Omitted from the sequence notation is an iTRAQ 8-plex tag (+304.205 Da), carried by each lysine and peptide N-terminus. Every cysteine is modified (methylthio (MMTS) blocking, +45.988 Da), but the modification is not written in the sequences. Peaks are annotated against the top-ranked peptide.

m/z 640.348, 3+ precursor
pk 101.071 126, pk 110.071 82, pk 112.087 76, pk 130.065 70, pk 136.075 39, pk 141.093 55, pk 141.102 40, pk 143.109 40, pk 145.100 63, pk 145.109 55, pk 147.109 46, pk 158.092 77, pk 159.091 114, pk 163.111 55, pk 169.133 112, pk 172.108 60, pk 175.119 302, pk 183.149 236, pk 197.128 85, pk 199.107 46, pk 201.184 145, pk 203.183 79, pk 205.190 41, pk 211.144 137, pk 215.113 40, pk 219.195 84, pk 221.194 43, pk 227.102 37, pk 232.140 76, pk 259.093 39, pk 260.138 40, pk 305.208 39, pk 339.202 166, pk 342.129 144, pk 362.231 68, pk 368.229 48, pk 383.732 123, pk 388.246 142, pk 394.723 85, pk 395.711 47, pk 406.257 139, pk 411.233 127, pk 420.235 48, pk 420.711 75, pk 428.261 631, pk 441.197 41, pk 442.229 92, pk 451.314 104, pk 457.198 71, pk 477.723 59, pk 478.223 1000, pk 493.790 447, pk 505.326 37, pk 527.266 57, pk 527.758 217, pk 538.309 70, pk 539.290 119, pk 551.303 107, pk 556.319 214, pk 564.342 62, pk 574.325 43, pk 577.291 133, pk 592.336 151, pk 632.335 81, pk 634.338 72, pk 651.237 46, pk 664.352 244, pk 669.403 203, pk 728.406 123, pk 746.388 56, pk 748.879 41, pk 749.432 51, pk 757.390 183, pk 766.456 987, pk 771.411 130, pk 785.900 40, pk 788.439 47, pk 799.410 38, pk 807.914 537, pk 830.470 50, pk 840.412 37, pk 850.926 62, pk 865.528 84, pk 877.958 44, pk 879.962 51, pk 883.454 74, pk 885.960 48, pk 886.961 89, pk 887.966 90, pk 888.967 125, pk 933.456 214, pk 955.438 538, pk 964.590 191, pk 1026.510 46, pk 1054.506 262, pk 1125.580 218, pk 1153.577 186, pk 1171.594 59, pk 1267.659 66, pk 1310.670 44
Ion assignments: y1 +R at 175.12, y2 +G at 232.14, y4 +PV at 428.26, y5 +Q at 556.32, y6 +L at 669.40, y7 +P at 766.46, y7++ at 383.73, y8 +V at 865.53, y9 +V at 964.59, y12++ +PE[+21.9819]D at 664.35, y13++ +W at 757.39, b1 +T at 406.26, b2 +W at 592.34, b4 +PE[+21.9819] at 840.41, b5 +D at 955.44, b6 +V at 1054.51, b7 +V at 1153.58, y1-NH3 at 158.09, y2-NH3 at 215.11, y4-NH3 at 411.23, y5-NH3 at 539.29, y7-NH3 at 749.43, y12-NH3 at 1310.67, y13-NH3++ at 748.88, b2-H2O at 574.33, a2 at 564.34, a6 at 1026.51, a7 at 1125.58, parent-H2O+++ at 634.34, int. VP-CO at 169.13, int. PL-CO at 183.15, int. VP at 197.13, int. PL at 211.14, int. PLQ at 339.20, Q immonium at 101.07, R-NH3 immonium at 112.09, W immonium at 159.09
ID: TWPEDVVPLQPVGR + a sodium ion in place of a proton (+21.982 Da) (site open)
P(correct): 90%

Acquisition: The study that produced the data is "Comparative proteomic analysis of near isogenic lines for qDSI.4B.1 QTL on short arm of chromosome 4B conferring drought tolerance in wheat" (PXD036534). Origin (species): Triticum aestivum. Experimental condition: strain: near-isogenic line pair qDSI.4B.1-8; material: flag leaf; time: 7 days after anthesis; fraction: 8. Digestion was done with trypsin. MS used: Q Exactive HF.